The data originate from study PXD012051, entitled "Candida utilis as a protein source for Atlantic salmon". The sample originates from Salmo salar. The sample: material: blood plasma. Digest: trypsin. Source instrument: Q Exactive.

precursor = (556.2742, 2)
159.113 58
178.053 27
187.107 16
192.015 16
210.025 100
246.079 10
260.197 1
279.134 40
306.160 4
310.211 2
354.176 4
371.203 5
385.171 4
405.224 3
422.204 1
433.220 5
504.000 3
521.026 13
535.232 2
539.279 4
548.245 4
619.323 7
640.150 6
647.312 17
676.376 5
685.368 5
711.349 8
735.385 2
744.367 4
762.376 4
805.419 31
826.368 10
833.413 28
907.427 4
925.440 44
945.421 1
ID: SVVDRFEPY
Conf.: 0.98
Also possible: none
PTMs: none | Elemental formula: C51H74N12O16 | Precursor mass error: -0.7 ppm | Bonds covered: 4 of 8 | Source protein: Apolipoprotein Ea (apoea, A0A1S3M355)
Labelled peaks: 279.134 = y2, 711.349 = y5, 826.368 = y6, 925.440 = y7, 187.107 = b2, 833.413 = b7, 907.427 = y7-18, 159.113 = a2, 805.419 = a7, 371.203 = internal-VDR, 433.220 = internal-RFE, 548.245 = internal-DRFE